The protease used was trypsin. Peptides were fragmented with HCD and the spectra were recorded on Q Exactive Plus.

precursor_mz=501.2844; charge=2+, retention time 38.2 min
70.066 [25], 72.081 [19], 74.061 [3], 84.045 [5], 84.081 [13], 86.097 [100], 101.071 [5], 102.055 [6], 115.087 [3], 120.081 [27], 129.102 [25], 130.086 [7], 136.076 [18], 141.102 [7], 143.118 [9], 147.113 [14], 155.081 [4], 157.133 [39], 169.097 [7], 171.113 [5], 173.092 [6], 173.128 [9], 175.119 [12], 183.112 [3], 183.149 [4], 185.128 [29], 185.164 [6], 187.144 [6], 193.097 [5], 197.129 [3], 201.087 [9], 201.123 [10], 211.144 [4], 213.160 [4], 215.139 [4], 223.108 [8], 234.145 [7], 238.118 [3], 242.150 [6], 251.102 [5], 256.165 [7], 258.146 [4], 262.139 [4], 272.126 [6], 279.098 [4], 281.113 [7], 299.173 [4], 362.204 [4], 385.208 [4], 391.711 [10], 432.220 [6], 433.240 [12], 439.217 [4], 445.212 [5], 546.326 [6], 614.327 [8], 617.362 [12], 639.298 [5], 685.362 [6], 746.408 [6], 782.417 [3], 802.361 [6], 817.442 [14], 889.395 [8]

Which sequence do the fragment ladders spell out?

The precursor at m/z 501.2844, charge 2+, has a neutral mass of 1000.554 Da.

y ions: C-terminus first, starting mass water plus a proton (19.018):
y1 147.113: +128.095 = K
y2 234.145: +87.032 = S
y3 362.204: +128.059 = Q
y4 433.240: +71.036 = A
y5 546.326: +113.086 = L/I
y6 617.362: +71.036 = A
y7 746.408: +129.046 = E
y8 817.442: +71.034 = A
MH+ - last y ion: 184.12 = maybe A + L/I; order not shown

b ladder (N-terminus first), start = proton (1.007):
b2 185.128: +184.121 = maybe A + L/I; order not shown
b3 256.165: +71.037 = A
b4 385.208: +129.043 = E

From these steps alone: <184.121>AEALAQSK. L is written for L/I.

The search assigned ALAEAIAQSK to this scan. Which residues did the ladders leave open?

Gap 184.121 -> AL (184.121)
The peptide's calculated mass is 1000.555 Da.

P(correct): 99%
Ions assigned: imm. E-H2O (84.045), imm. K-NH3 (84.081), imm. L/I (86.097), imm. Q (101.071), imm. E (102.055), y1-H2O (129.102), y1-NH3 (130.086), y1 (147.113), a2 (157.133), int AE-CO (173.092), b2 (185.128), int AE (201.087), y2 (234.145), b3 (256.165), int AEA (272.126), y3 (362.204), b4 (385.208), y4 (433.240), y5 (546.326), y6 (617.362), y7 (746.408), y8 (817.442)